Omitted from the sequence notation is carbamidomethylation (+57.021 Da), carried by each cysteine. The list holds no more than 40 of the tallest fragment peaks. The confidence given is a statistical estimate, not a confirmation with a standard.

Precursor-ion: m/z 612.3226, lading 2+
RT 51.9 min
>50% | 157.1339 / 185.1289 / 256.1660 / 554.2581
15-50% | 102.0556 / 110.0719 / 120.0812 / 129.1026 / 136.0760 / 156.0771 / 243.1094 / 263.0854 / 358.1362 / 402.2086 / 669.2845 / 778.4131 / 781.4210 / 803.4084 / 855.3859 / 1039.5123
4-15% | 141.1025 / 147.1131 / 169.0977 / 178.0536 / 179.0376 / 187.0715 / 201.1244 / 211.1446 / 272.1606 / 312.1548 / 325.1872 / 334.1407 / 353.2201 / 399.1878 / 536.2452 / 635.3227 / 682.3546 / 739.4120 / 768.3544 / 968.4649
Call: AIALSVDPVDSH, secure
Mods: none
Chemical formula: C53H86N14O19
Error: +9.2 ppm
Share of listed intensity explained: 63%
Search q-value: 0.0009
Precursor neutral mass: 1222.631 Da
Residues whose order the peaks leave open: A1-I2, P8-V9
Peak identities: b2 (185.1289), a2 (157.1339), y5 (554.2581), b3 (256.1660), y8 (855.3859), y6 (669.2845), y2 (243.1094), y3 (358.1362), y1 (156.0771), y10 (1039.5123), imm(H) (110.0719), y7 (768.3544), y9 (968.4649), int ALS (272.1606), int VDP (312.1548), int LS (201.1244), y5-H2O (536.2452), int SVDP (399.1878)

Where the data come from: The proteins were cleaved with trypsin. Instrument and fragmentation method: Q Exactive, HCD.